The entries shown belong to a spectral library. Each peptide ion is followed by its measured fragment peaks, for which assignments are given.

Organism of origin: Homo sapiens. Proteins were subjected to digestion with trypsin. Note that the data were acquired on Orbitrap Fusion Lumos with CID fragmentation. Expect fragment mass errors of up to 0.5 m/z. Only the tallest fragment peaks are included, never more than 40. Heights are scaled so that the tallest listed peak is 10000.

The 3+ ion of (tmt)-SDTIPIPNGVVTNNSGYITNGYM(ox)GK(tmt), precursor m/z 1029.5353
433.26  867 y2;
533.30  881 b3;
646.40  5259 b4;
647.38  1694 b4 isotope;
800.45  2100 y5;
801.36  880 y5 isotope;
856.54  10000 b6;
857.52  4165 b6 isotope;
870.18  1647 b15^2;
874.82  681;
883.40  1095 y14^2;
914.44  2227 y6;
915.45  1357 y6 isotope;
932.66  775 y15^2;
998.51  937 y7-17;
1008.70  850;
1012.27  922;
1015.52  3469 y7;
1016.48  1589 y7 isotope;
1017.57  677;
1018.32  876;
1087.51  947 b19^2;
1107.81  2412;
1116.33  7109 y19^2;
1117.00  1093;
1128.60  2668 y8;
1129.57  1044 y8 isotope;
1173.07  1219 y20^2 or b21^2;
1212.83  1353;
1216.54  897;
1221.63  4683;
1223.60  1566 b10;
1224.65  997 b10 isotope;
1313.60  659;
1322.72  1819 b11;
1323.70  1343 b11 isotope;
1330.21  1182;
1348.69  817 y10;
1349.68  714 y10 isotope;
1426.58  641
Match probability: 0.99